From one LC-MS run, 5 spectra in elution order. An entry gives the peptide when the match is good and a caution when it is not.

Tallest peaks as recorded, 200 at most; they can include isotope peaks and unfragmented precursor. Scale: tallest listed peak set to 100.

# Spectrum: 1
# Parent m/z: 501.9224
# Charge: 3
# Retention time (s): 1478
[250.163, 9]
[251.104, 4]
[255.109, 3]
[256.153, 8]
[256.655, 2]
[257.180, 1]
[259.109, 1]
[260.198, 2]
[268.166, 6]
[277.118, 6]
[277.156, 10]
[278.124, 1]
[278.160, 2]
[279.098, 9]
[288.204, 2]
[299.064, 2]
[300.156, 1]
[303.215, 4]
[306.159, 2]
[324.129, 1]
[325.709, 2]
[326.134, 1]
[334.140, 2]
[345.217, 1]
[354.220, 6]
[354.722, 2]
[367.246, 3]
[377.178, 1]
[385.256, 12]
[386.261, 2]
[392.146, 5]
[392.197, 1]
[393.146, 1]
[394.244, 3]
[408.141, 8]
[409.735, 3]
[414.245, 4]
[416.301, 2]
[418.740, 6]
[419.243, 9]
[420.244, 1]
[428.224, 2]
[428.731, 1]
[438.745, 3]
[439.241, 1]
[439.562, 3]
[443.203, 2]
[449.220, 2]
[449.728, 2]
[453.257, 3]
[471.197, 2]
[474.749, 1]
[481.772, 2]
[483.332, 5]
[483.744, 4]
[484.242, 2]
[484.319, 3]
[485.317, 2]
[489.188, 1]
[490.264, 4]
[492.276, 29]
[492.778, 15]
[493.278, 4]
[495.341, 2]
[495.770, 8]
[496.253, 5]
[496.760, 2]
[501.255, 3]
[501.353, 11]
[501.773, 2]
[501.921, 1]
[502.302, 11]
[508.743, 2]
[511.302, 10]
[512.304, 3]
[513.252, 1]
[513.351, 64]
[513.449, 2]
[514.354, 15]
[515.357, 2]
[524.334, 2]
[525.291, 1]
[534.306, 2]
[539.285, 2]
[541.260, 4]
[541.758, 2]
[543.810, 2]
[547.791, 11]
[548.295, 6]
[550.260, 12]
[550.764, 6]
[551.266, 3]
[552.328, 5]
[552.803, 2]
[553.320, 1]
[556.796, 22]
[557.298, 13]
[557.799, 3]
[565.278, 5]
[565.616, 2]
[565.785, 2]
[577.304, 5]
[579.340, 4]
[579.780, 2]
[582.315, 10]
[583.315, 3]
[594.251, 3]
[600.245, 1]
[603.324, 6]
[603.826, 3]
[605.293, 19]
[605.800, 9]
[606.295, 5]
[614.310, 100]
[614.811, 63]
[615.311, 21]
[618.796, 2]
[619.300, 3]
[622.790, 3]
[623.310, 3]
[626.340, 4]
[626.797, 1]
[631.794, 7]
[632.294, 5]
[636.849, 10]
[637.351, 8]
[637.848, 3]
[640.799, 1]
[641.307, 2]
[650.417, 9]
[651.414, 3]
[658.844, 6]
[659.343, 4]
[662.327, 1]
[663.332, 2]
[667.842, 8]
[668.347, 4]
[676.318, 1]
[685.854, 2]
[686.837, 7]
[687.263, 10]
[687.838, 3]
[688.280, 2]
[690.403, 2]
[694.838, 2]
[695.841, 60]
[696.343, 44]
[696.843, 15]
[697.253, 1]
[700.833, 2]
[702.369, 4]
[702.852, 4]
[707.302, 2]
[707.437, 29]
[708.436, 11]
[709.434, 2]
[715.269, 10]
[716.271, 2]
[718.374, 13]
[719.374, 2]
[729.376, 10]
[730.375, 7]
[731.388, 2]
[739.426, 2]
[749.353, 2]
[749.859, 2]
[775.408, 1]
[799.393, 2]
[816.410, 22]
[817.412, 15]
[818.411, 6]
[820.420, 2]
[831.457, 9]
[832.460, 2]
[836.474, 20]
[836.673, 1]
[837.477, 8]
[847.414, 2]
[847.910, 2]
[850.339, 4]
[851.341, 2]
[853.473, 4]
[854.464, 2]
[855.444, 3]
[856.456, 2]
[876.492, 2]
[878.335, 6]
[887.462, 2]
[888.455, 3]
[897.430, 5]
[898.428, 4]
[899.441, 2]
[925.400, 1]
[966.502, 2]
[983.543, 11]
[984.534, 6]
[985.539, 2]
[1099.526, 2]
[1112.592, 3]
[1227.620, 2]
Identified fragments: y10++ = 614.310, y4 = 513.351, y10++ isotope = 614.811, y11++ = 695.841, y11++ isotope = 696.343, y8++ = 492.276, y6 = 707.437, y9++ = 556.796, y10++ 2nd isotope = 615.311, y7 = 836.474, y8++ isotope = 492.778, y11++ 2nd isotope = 696.843, y4 isotope = 514.354, y9++ isotope = 557.298, y8 = 983.543, y9-H2O++ = 547.791, y6 isotope = 708.436, b2 = 277.156, internal-YD = 279.098, y5 = 650.417, y7 isotope = 837.477, internal-YDE = 408.141, y11-H2O++ = 686.837, y6++ = 354.220, y9-H2O++ isotope = 548.295, y7++ = 418.740, internal-EF = 277.118, parent-NH3+++ = 496.253, internal-DEF = 392.146, y2 = 303.215, y8++ 2nd isotope = 493.278, internal-YD-CO = 251.104, y9++ 2nd isotope = 557.799, internal-PLR = 367.246, y7-H2O++ = 409.735, y9 = 1112.592, y5 isotope = 651.414, y5++ = 325.709, y6++ isotope = 354.722, y4 2nd isotope = 515.357, y3 = 416.301, internal-FEG = 334.140, y4-H2O = 495.341, b2 isotope = 278.160, y6-NH3 = 690.403, y10 = 1227.620, internal-FEGH = 471.197, y6 2nd isotope = 709.434, internal-EGH = 324.129, internal-EF-H2O = 259.109, internal-EF isotope = 278.124, y4++ = 257.180, internal-DEF isotope = 393.146
Possible peptides:
* LYDEFEGHPLRK (secure)
Modified residues: none | Chemical formula: C69H102N18O20 | Backbone bonds with an ion: 10 of 11 | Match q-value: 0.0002 | Protein: NADH-quinone oxidoreductase subunit C (nuoC, Q1D8S6) | Protein positions: 116-127 | Organism: Myxococcus xanthus

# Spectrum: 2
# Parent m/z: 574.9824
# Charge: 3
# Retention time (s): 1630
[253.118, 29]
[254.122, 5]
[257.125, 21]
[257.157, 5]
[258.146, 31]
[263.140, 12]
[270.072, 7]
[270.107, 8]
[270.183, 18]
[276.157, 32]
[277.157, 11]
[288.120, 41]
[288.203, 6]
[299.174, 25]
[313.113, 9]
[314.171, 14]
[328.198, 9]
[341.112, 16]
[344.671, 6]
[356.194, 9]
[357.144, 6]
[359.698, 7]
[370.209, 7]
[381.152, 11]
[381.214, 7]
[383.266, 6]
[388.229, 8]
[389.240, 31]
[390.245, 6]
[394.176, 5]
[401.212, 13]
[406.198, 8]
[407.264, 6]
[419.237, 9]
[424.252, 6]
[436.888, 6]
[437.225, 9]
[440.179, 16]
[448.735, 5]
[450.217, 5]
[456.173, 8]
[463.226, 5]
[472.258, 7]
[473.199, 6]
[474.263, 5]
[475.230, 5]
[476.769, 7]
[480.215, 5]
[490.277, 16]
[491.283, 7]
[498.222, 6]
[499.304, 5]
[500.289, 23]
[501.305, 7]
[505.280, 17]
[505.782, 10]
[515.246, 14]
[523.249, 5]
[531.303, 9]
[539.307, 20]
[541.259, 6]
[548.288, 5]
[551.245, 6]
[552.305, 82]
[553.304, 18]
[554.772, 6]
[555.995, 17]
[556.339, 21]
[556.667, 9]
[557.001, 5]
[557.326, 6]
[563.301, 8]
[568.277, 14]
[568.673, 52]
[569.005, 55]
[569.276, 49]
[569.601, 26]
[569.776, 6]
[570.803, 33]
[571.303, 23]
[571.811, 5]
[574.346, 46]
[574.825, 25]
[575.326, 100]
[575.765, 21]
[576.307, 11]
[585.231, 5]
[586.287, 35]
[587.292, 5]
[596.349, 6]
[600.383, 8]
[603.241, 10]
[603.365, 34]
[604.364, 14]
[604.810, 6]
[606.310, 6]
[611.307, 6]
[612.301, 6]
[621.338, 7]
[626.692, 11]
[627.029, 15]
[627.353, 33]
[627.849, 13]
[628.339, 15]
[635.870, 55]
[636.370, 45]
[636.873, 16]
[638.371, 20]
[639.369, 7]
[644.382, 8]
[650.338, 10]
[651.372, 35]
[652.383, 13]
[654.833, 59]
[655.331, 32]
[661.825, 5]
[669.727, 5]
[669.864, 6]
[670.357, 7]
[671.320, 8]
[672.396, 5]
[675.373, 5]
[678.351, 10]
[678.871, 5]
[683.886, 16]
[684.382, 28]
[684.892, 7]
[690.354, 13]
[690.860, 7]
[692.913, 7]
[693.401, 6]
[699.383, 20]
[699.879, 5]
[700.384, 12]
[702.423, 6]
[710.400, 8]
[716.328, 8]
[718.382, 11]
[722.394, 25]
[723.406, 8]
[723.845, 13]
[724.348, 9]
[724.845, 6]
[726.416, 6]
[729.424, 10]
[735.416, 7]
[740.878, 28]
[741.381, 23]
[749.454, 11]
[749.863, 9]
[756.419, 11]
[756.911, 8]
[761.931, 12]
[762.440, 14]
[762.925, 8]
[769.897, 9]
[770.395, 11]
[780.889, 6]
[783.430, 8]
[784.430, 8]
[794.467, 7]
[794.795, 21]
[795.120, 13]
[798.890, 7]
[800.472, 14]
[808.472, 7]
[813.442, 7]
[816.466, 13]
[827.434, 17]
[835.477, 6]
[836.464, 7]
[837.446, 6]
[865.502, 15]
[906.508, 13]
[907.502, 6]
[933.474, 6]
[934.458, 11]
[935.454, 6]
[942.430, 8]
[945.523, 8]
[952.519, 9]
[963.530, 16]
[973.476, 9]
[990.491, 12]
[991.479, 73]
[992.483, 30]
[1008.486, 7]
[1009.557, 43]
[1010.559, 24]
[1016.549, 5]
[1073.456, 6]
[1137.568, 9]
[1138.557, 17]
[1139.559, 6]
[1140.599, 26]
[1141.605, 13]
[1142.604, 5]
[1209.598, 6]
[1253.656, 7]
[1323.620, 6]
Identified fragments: y10 = 1009.557, y11++ = 570.803, y12++ = 627.353, y13++ isotope = 684.382, y11 = 1140.599, y10 isotope = 1010.559, y11++ isotope = 571.303, b3 = 257.125, y4 = 539.307, y5 = 638.371, y10++ = 505.280, y13++ = 683.886, y8 = 865.502, y15++ isotope = 762.440, y11 isotope = 1141.605, y12++ isotope = 627.849, y15++ = 761.931, y10++ isotope = 505.782, a4 = 328.198, b4 = 356.194, y9++ = 476.769, y5 isotope = 639.369, y7 = 808.472, y2 = 288.203, y11 2nd isotope = 1142.604, y13-NH3++ = 675.373
Possible peptides:
* AQGVLLMGSGGIVHNLR with an M+1 precursor (favoured)
* AQ[Deamidated]GVLLMGSGGIVHNLR (outside chance)
A deamidated peptide is hard to tell from a heavier isotope of the unmodified one.
Protein: Dioxygenase (MXAN_5878, Q1D008) | Protein positions: 185-201 | Organism: Myxococcus xanthus

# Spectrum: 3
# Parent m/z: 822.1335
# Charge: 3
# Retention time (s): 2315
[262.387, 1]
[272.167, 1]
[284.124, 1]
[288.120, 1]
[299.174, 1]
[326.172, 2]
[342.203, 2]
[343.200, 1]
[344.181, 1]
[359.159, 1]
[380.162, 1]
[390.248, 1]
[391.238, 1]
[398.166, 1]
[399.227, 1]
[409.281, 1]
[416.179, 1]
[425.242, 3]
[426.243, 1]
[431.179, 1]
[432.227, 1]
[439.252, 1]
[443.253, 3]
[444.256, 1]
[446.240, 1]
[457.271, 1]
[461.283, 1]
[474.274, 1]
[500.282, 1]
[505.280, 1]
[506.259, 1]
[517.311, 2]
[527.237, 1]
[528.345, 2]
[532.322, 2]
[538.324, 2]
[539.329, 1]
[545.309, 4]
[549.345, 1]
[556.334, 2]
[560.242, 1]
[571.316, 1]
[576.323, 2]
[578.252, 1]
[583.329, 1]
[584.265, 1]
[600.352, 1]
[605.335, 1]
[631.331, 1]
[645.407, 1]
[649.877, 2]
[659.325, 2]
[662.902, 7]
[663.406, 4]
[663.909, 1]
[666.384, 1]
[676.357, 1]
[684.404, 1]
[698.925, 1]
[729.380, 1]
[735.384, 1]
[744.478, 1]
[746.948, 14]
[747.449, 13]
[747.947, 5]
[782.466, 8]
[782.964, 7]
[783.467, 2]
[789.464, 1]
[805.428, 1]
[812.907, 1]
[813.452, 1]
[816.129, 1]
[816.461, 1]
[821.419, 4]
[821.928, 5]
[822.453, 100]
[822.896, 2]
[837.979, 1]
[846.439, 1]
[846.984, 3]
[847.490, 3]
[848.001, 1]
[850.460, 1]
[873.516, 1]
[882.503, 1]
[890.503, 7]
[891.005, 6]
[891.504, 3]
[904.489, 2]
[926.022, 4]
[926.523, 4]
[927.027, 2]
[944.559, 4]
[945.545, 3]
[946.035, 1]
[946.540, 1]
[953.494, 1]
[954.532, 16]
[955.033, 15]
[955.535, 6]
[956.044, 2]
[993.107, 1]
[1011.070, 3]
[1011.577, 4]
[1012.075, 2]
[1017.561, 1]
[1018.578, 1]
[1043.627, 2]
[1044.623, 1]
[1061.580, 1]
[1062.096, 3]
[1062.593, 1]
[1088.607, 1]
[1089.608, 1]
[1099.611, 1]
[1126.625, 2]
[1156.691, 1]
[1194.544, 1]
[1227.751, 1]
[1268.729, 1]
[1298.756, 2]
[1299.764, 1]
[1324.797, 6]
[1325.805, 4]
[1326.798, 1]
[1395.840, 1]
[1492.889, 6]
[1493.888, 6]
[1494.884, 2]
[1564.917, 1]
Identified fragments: y20++ = 954.532, y20++ isotope = 955.033, y15++ = 746.948, y15++ isotope = 747.449, y16++ = 782.466, y18++ = 890.503, y16++ isotope = 782.964, y13++ = 662.902, y15 = 1492.889, y20++ 2nd isotope = 955.535, y18++ isotope = 891.005, y15 isotope = 1493.888, y13 = 1324.797, y15++ 2nd isotope = 747.947, y13 isotope = 1325.805, y19++ isotope = 926.523, y21++ isotope = 1011.577, y19++ = 926.022, y9 = 944.559, y13++ isotope = 663.406, y18++ 2nd isotope = 891.504, b4-H2O = 425.242, y17++ isotope = 847.490, y21++ = 1011.070, y17++ = 846.984, b4 = 443.253, y19++ 2nd isotope = 927.027, y10 = 1043.627, y16++ 2nd isotope = 783.467, internal-LET-H2O = 326.172, y15 2nd isotope = 1494.884, b3 = 342.203, b5-H2O = 538.324, y5 = 532.322, y21++ 2nd isotope = 1012.075, b5 = 556.334, y20++ 3rd isotope = 956.044, y6 = 645.407, y8 = 873.516, b7-H2O = 666.384, y10 isotope = 1044.623, parent-NH3+++ isotope = 816.461, b7 = 684.404, y7 = 744.478, internal-LET = 344.181, y13 2nd isotope = 1326.798, internal-TLGA = 343.200, internal-ASE = 288.120, b10-H2O = 953.494, y3 = 390.248, y13++ 2nd isotope = 663.909, y4 = 461.283, parent-NH3+++ = 816.129, b4-H2O isotope = 426.243, y14 = 1395.840, b4 isotope = 444.256, y12 = 1227.751, y17-H2O++ = 837.979, internal-ASEA = 359.159, y11 = 1156.691, b5-H2O isotope = 539.329, internal-VAEV = 399.227
Possible peptides:
* VLETLGASEAPAPALVAEVLAASRK with an M+1 precursor (secure)
Modified residues: none | Chemical formula: C109H187N29O35 | Backbone bonds with an ion: 20 of 24 | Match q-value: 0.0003 | Protein: Chaperone protein HscA homolog (hscA, Q1D2G2) | Protein positions: 248-272 | Organism: Myxococcus xanthus

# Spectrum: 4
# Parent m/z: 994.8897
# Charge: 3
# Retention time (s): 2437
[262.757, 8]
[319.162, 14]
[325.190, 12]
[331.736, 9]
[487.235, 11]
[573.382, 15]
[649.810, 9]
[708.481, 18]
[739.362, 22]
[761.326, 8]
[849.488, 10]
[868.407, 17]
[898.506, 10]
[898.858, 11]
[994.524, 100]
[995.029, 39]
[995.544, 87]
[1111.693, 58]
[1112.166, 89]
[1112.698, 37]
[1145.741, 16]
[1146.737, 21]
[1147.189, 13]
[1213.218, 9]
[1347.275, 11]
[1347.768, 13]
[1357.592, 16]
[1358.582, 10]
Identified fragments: y10 isotope = 1146.737, y6 = 708.481, y10 = 1145.741, y10++ = 573.382, y25++ isotope = 1347.768, y21++ = 1147.189, y25++ = 1347.275, b8 = 761.326
Possible peptides:
* SAMPTAMAPPGLINKEDIPQVLPILPLR (uncertain)

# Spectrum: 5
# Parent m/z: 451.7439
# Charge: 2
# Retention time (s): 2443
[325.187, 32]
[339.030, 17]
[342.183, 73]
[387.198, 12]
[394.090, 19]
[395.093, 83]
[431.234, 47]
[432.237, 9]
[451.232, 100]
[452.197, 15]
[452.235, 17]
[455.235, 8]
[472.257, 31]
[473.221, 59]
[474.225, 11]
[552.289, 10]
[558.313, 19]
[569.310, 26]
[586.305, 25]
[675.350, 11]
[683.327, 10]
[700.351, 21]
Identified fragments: internal-PFP = 342.183, internal-PFPM = 473.221, y4 = 431.234, b3 = 325.187, b4 = 472.257, b5 = 569.310, internal-PFPML = 586.305, b6 = 700.351, internal-PFPM isotope = 474.225, y6 = 675.350, b6-NH3 = 683.327, y4 isotope = 432.237, b4-NH3 = 455.235
Possible peptides:
* NLPFPMLA (secure)
Modified residues: none | Chemical formula: C43H67N9O10S | Backbone bonds with an ion: 5 of 7 | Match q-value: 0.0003 | Protein: Alkyl hydroperoxide reductase C (ahpC, Q1DC07) | Protein positions: 95-102 | Organism: Myxococcus xanthus

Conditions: Origin (species): Myxococcus xanthus DK 1622. Sample details: strain: DK1622 background; material: cells. Protease for the digest: trypsin. Acquired on Orbitrap Exploris 480 with HCD.